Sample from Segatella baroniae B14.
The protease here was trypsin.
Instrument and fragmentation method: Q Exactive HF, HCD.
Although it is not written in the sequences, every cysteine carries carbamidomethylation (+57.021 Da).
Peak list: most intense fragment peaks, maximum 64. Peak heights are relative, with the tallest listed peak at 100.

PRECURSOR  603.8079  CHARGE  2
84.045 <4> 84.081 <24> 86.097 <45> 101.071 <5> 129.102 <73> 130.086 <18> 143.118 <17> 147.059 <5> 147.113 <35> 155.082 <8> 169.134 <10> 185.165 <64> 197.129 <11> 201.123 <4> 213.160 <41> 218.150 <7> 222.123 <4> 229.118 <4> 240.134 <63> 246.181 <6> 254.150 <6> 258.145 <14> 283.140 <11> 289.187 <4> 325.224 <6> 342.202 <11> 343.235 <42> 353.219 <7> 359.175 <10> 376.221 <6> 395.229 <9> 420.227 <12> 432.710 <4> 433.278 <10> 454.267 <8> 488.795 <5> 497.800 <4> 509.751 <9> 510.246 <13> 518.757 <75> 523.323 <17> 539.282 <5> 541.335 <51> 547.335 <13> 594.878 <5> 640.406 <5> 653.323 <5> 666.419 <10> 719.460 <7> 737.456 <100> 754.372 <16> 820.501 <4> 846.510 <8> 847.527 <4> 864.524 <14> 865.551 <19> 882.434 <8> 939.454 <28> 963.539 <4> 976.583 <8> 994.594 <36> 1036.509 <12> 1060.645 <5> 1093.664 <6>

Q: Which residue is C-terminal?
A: Residue: lysine (K).

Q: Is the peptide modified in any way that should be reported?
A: None to report.

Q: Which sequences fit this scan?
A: GLPGQTNYSAAK
Match confidence: 0.99

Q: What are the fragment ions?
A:
84.045: imm. Q-NH3
84.081: imm. K-NH3
86.097: imm. L/I
101.071: imm. Q
129.102: y1-H2O+
130.086: y1-NH3+
143.118: a2+
147.113: y1+
201.123: y2-NH3+
218.150: y2+
283.140: int. PGQ
289.187: y3+
376.221: y4+
432.710: y8-H2O++
509.751: y10-H2O++
510.246: y10-NH3++
518.757: y10++
539.282: y5+
653.323: y6+
754.372: y7+
882.434: y8+
939.454: y9+
1036.509: y10+
Likely also present: IVEKPVPTPVK (2+), giving b2+ 213.160, y2+ 246.181, b3+ 342.202, y3+ 343.235, y5+ 541.335, y6+ 640.406, b6+ 666.419, y7+ 737.456, b8+ 864.524, y8+ 865.551, y9+ 994.594, b10+ 1060.645, y10+ 1093.664